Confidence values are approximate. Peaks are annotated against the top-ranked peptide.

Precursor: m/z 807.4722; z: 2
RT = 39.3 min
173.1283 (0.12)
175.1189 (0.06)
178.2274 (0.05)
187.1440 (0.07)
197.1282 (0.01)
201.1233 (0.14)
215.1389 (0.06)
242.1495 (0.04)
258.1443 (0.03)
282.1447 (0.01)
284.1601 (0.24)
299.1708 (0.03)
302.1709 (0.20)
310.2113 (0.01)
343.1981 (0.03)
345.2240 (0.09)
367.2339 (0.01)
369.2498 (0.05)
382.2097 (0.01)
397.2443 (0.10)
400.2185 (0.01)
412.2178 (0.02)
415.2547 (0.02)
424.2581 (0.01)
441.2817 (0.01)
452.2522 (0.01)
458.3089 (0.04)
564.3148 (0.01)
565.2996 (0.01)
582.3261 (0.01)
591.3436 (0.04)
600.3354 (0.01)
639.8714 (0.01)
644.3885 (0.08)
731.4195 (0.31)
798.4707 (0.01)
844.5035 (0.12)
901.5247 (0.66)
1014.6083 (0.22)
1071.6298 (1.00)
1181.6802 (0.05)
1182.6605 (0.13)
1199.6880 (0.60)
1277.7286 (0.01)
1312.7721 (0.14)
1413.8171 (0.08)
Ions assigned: y1 = 175.12; y3 = 345.22; y4 = 458.31; y5 = 644.39; y6 = 731.42; y7 = 844.50; y8 = 901.52; y9 = 1014.61; y10 = 1071.63; y11 = 1199.69; y12 = 1312.77; y13 = 1413.82; b2 = 201.12; b3 = 302.17; b4 = 415.25; b6 = 600.34; y4-NH3 = 441.28; y11-H2O = 1181.68; y11-NH3 = 1182.66; y11-H2O 2+ = 591.34; b3-H2O = 284.16; b4-H2O = 397.24; b6-H2O = 582.33; a2 = 173.13; precursor-H2O 2+ = 798.47; internal LT-CO = 187.14; internal LT-H2O = 197.13; internal LT = 215.14; internal LQ = 242.15; internal GIS = 258.14; internal LQG = 299.17; internal TLQ = 343.20; internal TLQG = 400.22
Sequence: SLTLQGLGISWLGLR [0.99]
Mods: none
Formula: C74H124N20O20
Calculated monoisotopic mass: 1612.9301 Da
Cleavages seen: 12 of 14
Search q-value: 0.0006
Protein: Receptor tyrosine-protein kinase erbB-2 (ERBB2, P04626)
Protein positions: 442-456
Precursor neutral mass: 1612.930 Da
Termini: one end was not made by the enzyme

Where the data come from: The sample derives from Homo sapiens. Sample conditions: material: ErbB2 immunoprecipitate, gel band. Cleavage enzyme: trypsin. Peptides were fragmented with HCD and the spectra were recorded on Orbitrap Fusion.